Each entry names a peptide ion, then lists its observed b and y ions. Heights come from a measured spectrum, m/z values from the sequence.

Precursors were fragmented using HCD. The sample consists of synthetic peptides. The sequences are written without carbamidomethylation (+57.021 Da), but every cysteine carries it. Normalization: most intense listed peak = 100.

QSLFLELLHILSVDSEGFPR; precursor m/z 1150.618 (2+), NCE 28
175.12 <18> [y1]  216.10 <4> [b2]  272.17 <8> [y2]  329.18 <8> [b3]  476.25 <32> [b4]  476.26 <32> [y4]
589.33 <5> [b5]  692.34 <49> [y6]  718.38 <17> [b6]  807.36 <15> [y7]  831.46 <21> [b7]  856.45 <17> [y15 2+]
906.43 <18> [y8]  912.99 <6> [b16 2+]  913.00 <6> [y16 2+]  944.55 <14> [b8]  986.53 <16> [y17 2+]  993.46 <53> [y9]
1015.04 <19> [b18 2+]  1063.56 <8> [b19 2+]  1081.60 <29> [b9]  1106.55 <94> [y10]  1194.69 <32> [b10]  1219.63 <59> [y11]
1307.77 <6> [b11]  1356.69 <100> [y12]  1469.77 <24> [y13]  1582.86 <7> [y14]

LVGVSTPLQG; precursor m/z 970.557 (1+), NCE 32
204.10 <41> [y2]  213.16 <9> [b2]  270.18 <19> [b3]  317.18 <9> [y3]  369.25 <10> [b4]  414.23 <100> [y4]
456.28 <2> [b5]  515.28 <14> [y5]  557.33 <4> [b6]  602.31 <1> [y6]  654.38 <1> [b7]  758.40 <2> [y8]
767.47 <1> [b8]  895.52 <1> [b9]

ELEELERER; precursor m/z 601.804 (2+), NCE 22
175.12 <89> [y1]  243.13 <5> [b2]  304.16 <13> [y2]  351.70 <27> [y5 2+]  372.18 <5> [b3]  416.22 <60> [y6 2+]
460.26 <55> [y3]  480.74 <19> [y7 2+]  501.22 <13> [b4]  537.28 <100> [y8 2+]  743.35 <28> [b6]  1028.49 <62> [b8]

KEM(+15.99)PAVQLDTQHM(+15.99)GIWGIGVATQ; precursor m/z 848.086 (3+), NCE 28
147.08 <100> [y1]  248.12 <94> [y2]  287.14 <3> [b5 2+]  319.16 <24> [y3]  405.18 <11> [b3]  457.24 <15> [b8 2+]
475.25 <14> [y5]  573.27 <5> [b5]  645.36 <8> [y7]  672.34 <9> [b6]  697.84 <6> [b12 2+]  771.36 <11> [b13 2+]
799.87 <14> [b14 2+]  856.41 <60> [b15 2+]  935.96 <5> [y17 2+]  949.45 <20> [b16 2+]  977.96 <69> [b17 2+]  1021.01 <12> [y19 2+]
1028.51 <7> [b9]  1034.50 <40> [b18 2+]  1063.01 <71> [b19 2+]  1112.55 <31> [b20 2+]  1148.07 <17> [b21 2+]  1198.59 <7> [b22 2+]
1257.61 <4> [b11]

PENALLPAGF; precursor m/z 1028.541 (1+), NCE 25
166.09 <1> [y1]  223.11 <1> [y2]  227.10 <4> [b2]  294.14 <1> [y3]  341.15 <16> [b3]  391.20 <28> [y4]
412.18 <24> [b4]  504.28 <21> [y5]  525.27 <63> [b5]  617.37 <1> [y6]  638.35 <100> [b6]  688.40 <1> [y7]
735.40 <4> [b7]  802.45 <1> [y8]  806.44 <5> [b8]  863.46 <3> [b9]

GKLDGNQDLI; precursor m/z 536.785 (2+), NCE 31
132.10 <63> [y1]  186.12 <17> [b2]  245.19 <19> [y2]  357.18 <9> [b7 2+]  414.23 <13> [b4]  414.70 <16> [b8 2+]
585.30 <10> [b6]  713.36 <10> [b7]  828.38 <100> [b8]  941.47 <27> [b9]

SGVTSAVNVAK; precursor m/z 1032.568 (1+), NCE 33
147.11 <7> [y1]  218.15 <28> [y2]  244.13 <11> [b3]  317.22 <13> [y3]  345.18 <23> [b4]  431.26 <100> [y4]
432.21 <13> [b5]  503.25 <74> [b6]  530.33 <45> [y5]  601.37 <23> [y6]  602.31 <52> [b7]  688.40 <21> [y7]
716.36 <40> [b8]  789.45 <18> [y8]  815.43 <49> [b9]  886.46 <9> [b10]  888.51 <4> [y9]

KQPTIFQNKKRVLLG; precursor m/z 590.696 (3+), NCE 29
189.12 <2> [y2]  257.16 <8> [b2]  601.87 <3> [y10 2+]  658.41 <4> [y11 2+]  685.47 <4> [y6]  708.94 <4> [y12 2+]
757.46 <100> [y13 2+]  821.49 <6> [y14 2+]  927.61 <2> [y8]

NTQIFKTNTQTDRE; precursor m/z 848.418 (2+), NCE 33
148.06 <1> [y1]  216.10 <23> [b2]  304.16 <38> [y2]  344.16 <70> [b3]  419.19 <5> [y3]  457.24 <32> [b4]
520.24 <9> [y4]  546.77 <9> [y9 2+]  604.31 <4> [b5]  620.30 <12> [y10 2+]  648.29 <7> [y5]  676.84 <8> [y11 2+]
740.87 <11> [y12 2+]  749.34 <12> [y6]  774.89 <5> [b13 2+]  791.40 <14> [y13 2+]  833.45 <5> [b7]  863.39 <28> [y7]
964.43 <86> [y8]  1092.53 <59> [y9]  1176.60 <1> [b10]  1239.60 <100> [y10]  1277.65 <1> [b11]  1352.68 <33> [y11]
1392.68 <2> [b12]  1480.74 <8> [y12]